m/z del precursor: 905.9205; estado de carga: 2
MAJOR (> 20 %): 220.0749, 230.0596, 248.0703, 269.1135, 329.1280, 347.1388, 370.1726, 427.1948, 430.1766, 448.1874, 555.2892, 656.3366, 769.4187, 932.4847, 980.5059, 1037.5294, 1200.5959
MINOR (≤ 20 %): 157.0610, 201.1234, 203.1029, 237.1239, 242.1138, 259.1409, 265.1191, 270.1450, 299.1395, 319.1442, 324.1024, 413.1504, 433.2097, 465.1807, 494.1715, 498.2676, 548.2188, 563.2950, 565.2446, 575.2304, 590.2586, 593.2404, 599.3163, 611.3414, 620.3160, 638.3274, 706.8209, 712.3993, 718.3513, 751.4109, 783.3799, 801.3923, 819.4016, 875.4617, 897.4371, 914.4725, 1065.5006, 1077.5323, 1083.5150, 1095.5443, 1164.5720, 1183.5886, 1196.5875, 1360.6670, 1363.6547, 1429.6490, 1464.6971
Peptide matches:
1. C[Carbamidomethyl]SVTYYGPSGQKTIYS (confident, 99%)
Formula: C80H119N19O27S; Calculated mass: 1809.8244 Da; Bond coverage: 9 of 15; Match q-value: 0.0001; From protein: CD166 antigen (Alcam, Q61490); Location: 220-235; Taxon: Mus musculus
Identified fragments:
internal VT	201.1234
a2	220.0749
b2-H2O	230.0596
internal TY-CO	237.1239
internal GPS	242.1138
b2	248.0703
internal TY	265.1191
y2	269.1135
a3	319.1442
b3-H2O	329.1280
b3	347.1388
internal PSGQ	370.1726
b4-H2O	430.1766
b4	448.1874
internal PSGQK	498.2676
b5-H2O	593.2404
internal PSGQKT	599.3163
y5	611.3414
y9	980.5059
y10	1037.5294
y11	1200.5959
y12	1363.6547
b13	1429.6490
y13	1464.6971

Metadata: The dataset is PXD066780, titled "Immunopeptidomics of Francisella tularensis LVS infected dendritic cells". A protease was not used on the sample before the peptides were measured. Measured on Q Exactive.